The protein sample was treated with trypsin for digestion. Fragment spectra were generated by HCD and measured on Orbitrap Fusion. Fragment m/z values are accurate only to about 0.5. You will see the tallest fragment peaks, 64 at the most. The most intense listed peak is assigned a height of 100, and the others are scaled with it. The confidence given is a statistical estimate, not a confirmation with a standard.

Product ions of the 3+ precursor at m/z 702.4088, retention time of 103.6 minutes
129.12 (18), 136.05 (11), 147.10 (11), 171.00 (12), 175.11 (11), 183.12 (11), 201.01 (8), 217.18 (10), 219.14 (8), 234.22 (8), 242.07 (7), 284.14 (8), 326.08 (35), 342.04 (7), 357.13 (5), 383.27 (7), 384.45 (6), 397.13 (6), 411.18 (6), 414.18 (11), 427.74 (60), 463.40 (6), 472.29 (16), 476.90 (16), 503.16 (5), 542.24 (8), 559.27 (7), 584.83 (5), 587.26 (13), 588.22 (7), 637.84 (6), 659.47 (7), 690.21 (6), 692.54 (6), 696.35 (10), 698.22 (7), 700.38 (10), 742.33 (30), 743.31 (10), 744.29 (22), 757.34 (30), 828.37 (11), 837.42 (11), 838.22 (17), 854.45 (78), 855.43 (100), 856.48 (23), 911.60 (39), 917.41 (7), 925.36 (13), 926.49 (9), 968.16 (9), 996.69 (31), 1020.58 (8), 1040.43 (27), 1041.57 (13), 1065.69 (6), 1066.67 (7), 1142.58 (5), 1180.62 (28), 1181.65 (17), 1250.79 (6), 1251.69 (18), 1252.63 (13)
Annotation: y(1)+ +R 175.11, y(3)++ +LL 201.01, y(4)+ +A 472.29, y(5)+ +D 587.26, y(6)+ +I 700.38, y(7)+ +G 757.34, y(8)+ +P 854.45, y(8)++ 427.74, y(9)+ +A 925.36, y(9)++ 463.40, y(10)+ +D 1040.43, b(6)+ 742.33, b(7)+ +I 855.43, b(8)++ +P 476.90, b(9)+ +I 1065.69, b(10)+ +D 1180.62, b(11)+ +A 1251.69, y(3)-H2O+ 383.27, b(7)-H2O+ or y(8)-NH3+ 837.42, p-H2O+++ 696.35, b(6)+ 13C 743.31, b(7)+ 13C 856.48, y(9)+ 13C 926.49, y(10)+ 13C 1041.57, b(10)+ 13C 1181.65, b(11)+ 13C 1252.63
Peptide matches:
1. MLIRVEIPIDAPGIDALLR 99%
PTMs: none
Molecular formula: C95H165N25O26S
Calculated monoisotopic mass: 2104.2078 Da
Matched intensity: 59%
Backbone bonds with an ion: 12 of 18
Observed mass: 2104.205 Da
Residues whose order the peaks leave open: M1-E6